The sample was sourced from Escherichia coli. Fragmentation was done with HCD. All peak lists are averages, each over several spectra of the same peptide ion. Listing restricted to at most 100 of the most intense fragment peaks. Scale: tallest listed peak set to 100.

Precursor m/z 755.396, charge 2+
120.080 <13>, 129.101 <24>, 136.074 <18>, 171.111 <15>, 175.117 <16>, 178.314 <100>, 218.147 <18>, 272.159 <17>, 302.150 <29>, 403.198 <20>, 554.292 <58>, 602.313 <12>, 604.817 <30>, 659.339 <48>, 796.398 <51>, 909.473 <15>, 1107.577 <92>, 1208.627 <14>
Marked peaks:
y2 218.147
y6 602.313
y7 659.339
y8 796.398
y9 909.473
y11 1107.577
y11++ 554.292
y12 1208.627
y12++ 604.817
b3 302.150
b4 403.198
y1-H2O 129.101
int. GI 171.111
int. GIT 272.159
Suggested sequence: MGITPTLHGGQAQAK
Match confidence: 0.99
Modifications: none
Source protein: Uncharacterized protein YbiB (ybiB, P30177)
Location: 133-147
Taxon: Escherichia coli
Residues the ladder does not order: M1-I3, P5-T6, G10-Q13, A14-K15